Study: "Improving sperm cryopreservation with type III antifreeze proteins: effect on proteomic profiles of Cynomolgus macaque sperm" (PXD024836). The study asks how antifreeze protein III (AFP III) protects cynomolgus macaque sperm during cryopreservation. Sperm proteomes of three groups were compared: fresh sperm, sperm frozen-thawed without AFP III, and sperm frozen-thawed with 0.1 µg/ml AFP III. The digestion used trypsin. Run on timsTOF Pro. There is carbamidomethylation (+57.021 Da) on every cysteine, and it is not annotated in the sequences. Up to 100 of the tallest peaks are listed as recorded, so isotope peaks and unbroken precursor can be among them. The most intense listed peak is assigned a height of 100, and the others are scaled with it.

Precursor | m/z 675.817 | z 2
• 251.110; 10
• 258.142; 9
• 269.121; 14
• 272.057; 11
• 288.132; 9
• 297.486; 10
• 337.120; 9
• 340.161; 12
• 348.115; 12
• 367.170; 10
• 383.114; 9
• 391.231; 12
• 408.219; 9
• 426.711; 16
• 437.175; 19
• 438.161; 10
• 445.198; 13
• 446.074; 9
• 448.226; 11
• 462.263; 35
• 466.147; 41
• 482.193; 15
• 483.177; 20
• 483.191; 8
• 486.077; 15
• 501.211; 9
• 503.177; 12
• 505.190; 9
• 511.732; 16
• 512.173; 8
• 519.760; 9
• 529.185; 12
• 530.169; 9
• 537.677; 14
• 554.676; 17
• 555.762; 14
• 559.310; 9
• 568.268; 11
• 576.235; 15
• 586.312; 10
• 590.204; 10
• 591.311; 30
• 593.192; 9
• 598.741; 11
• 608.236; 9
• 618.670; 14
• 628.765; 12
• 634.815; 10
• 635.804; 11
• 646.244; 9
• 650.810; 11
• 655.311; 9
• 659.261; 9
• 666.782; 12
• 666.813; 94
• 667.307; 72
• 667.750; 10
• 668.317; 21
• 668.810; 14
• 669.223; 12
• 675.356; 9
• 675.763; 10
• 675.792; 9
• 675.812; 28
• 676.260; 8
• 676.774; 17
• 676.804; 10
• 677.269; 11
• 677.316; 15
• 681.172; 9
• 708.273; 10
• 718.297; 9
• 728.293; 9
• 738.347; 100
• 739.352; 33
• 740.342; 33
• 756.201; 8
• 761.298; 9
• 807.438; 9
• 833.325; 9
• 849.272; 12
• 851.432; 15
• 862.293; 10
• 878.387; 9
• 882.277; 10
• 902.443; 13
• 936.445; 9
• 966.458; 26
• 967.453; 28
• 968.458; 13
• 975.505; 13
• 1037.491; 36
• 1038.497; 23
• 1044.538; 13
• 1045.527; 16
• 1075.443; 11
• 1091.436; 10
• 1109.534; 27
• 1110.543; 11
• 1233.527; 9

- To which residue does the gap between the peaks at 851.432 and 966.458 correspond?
  Observed 115.026, residue mass 115.027, matched to aspartate (D).

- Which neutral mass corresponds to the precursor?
  Evaluating 2 × (m/z − 1.00728) gives 1349.619 Da.

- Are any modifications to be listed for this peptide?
  Yes, the peptide is modified: oxidation on M7.

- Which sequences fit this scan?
  QNAADIM(+15.99)EAMLK
Reliability: 0.99
Not ruled out: none found

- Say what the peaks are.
  367.17  b4-H2O
391.23  y3
462.26  y4
482.19  b5-H2O
483.18  b5-NH3
505.19  int. DIM(+15.99)E
591.31  y5
666.81  p-H2O²⁺
675.81  p²⁺
738.35  y6
739.35  y6 13C
851.43  y7
966.46  y8
967.45  y8 13C
968.46  y8 13C2
1037.49  y9
1038.50  y9 13C
1091.44  b10

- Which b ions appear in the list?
  b10.

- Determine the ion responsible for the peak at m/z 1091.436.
  The ion at m/z 1091.436 is b10, corresponding to the first 10 residues (QNAADIMEAM), charge 1+.

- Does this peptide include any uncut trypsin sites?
  No missed sites.

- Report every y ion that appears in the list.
  y3, y4, y5, y6, y7, y8 and y9.